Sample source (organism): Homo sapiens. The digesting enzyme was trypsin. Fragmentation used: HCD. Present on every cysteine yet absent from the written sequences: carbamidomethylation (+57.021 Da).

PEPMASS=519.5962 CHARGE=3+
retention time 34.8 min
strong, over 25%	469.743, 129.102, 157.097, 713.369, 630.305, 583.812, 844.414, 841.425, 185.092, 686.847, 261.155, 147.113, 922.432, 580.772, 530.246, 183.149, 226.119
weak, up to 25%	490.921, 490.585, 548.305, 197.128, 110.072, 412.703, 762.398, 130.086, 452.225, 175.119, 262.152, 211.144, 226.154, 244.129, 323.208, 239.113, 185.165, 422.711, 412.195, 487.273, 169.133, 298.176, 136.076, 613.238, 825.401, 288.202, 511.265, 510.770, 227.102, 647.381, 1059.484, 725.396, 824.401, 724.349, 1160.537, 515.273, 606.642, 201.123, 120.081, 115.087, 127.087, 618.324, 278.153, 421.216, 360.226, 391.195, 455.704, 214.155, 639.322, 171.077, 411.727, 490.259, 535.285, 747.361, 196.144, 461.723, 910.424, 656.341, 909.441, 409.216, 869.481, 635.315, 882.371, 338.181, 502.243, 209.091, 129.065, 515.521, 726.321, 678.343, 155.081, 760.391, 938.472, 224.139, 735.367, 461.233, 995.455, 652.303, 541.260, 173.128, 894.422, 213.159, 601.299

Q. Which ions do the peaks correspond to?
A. 110.072 is Imm-H, 129.102 is y1-H2O+, 130.086 is y1-NH3+, 147.113 is y1+, 157.097 is a2+, 185.092 is b2+, 244.129 is y2-NH3+, 261.155 is y2+, 298.176 is b3+, 338.181 is int(VTH), 360.226 is y3+, 455.704 is b8++, 461.723 is y8++, 490.585 is y13+++, 490.921 is y13+++ 13C, 530.246 is y9++, 548.305 is y5+, 580.772 is y10++, 630.305 is y11++, 647.381 is y6+, 678.343 is y12-NH3++, 686.847 is y12++, 735.367 is y13++, 762.398 is y7+, 922.432 is y8+, 1059.484 is y9+, 1160.537 is y10+

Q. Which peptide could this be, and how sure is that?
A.
* SPIVTHCN[Deamidated]VSTVNK (0.99)